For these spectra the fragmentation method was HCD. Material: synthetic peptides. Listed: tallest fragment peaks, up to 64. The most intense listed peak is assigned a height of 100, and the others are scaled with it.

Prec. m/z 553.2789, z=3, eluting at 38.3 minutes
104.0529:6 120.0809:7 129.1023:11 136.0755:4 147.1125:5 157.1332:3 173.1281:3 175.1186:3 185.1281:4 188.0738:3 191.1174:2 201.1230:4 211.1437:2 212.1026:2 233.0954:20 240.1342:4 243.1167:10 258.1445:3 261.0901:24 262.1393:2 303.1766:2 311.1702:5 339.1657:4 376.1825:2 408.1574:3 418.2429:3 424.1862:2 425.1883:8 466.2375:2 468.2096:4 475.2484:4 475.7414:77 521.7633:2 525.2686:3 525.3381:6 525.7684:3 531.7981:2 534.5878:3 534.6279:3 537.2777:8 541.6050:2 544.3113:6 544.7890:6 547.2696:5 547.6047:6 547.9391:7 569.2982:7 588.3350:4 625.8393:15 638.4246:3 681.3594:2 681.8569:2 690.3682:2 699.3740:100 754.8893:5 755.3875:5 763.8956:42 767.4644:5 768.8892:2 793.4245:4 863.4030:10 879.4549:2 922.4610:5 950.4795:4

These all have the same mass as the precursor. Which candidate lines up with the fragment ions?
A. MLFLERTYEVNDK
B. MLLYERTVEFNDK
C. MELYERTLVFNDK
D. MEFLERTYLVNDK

Answer: D (MEFLERTYLVNDK).

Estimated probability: 99%
Peaks accounted for: 147.11 y1+; 262.14 y2+; 376.18 y3+; 475.25 y4+; 588.34 y5+; 569.30 y9++; 625.84 y10++; 699.37 y11++; 763.90 y12++; 261.09 b2+; 408.16 b3+; 129.10 y1-H2O+; 690.37 y11-H2O++; 754.89 y12-H2O++; 755.39 y12-NH3++; 233.10 a2+; 547.60 prec-NH3+++; 104.05 imm(M); 120.08 imm(F); 136.08 imm(Y); 547.94 prec-NH3+++ isotope